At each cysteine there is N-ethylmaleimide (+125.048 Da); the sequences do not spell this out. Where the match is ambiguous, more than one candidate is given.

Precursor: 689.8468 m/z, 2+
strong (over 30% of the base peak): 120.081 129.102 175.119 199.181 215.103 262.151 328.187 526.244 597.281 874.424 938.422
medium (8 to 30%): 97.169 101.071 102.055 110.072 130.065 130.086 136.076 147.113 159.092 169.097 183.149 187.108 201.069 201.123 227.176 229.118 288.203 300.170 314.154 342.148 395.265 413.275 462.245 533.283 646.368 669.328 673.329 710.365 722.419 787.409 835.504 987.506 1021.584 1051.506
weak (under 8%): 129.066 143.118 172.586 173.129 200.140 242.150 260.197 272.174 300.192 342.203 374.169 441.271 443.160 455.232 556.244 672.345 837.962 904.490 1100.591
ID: VDLICLAGFM[Oxidation]R
Probability correct: 99%
Chemical formula: C61H99N15O17S2 | Monoisotopic mass: 1377.6785 Da | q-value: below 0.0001 | Observed mass: 1377.679 Da
Fragment annotation:
mz,ion
101.071,int. AG-CO
120.081,Imm-F
129.066,int. AG
175.119,y1+
187.108,a2+
199.181,int. LI-CO
201.123,int. DL-CO
215.103,b2+
227.176,int. LI
229.118,int. DL
242.150,int. LAG
300.192,a3+
314.154,int. IC-CO
328.187,b3+
342.148,int. IC
342.203,int. DLI
413.275,a4+
441.271,b4+
455.232,int. LIC
462.245,y4-CH4SO+
526.244,y4+
533.283,y5-CH4SO+
597.281,y5+
646.368,y6-CH4SO+
669.328,b5+
710.365,y6+
874.424,y7-CH4SO+
938.422,y7+
987.506,y8-CH4SO+
1051.506,y8+
1100.591,y9-CH4SO+

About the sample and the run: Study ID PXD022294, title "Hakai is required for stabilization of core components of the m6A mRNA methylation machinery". The sample is from Drosophila melanogaster. Recorded for this sample: strain: S2R+; material: cells; genotype: control knockdown (lacZ dsRNA). The digesting enzyme was trypsin. The instrument was Q Exactive Plus, and the fragmentation method was HCD.